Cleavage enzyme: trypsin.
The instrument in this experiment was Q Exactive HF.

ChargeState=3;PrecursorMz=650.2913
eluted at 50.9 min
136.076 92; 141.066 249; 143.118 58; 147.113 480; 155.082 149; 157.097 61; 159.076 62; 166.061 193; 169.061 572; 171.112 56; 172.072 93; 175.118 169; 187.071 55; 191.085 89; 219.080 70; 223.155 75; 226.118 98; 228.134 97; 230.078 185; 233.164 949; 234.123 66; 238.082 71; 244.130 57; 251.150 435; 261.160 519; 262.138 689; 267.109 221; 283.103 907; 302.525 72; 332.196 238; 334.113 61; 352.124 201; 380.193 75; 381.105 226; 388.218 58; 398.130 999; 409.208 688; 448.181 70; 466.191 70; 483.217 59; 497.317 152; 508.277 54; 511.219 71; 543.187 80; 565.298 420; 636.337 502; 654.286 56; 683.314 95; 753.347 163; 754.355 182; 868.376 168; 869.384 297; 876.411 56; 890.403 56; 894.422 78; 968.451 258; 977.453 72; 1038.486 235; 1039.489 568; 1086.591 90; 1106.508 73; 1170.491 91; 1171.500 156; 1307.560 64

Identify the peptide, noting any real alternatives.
{"EGNDLIHEM(ox)EEAGVFDK": 0.99}

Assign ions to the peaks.
147.11 → y1
157.10 → int(GV)
159.08 → a2
169.06 → b2-H2O
172.07 → int(GN)
187.07 → b2
223.16 → int(IH-CO)
228.13 → int(AGV)
230.08 → int(ND)
244.13 → y2-H2O
251.15 → int(IH)
262.14 → y2
267.11 → int(HE)
283.10 → b3-H2O
380.19 → int(IHE)
398.13 → b4-H2O
409.21 → y3
508.28 → y4
511.22 → b5-H2O
543.19 → int(HEM(ox)E)
565.30 → y5
636.34 → y6
654.29 → y11^2+
876.41 → y8-H2O
890.40 → b8-H2O
894.42 → y8
977.45 → y9-CH4SO
1106.51 → y10-CH4SO
1170.49 → y10
1307.56 → y11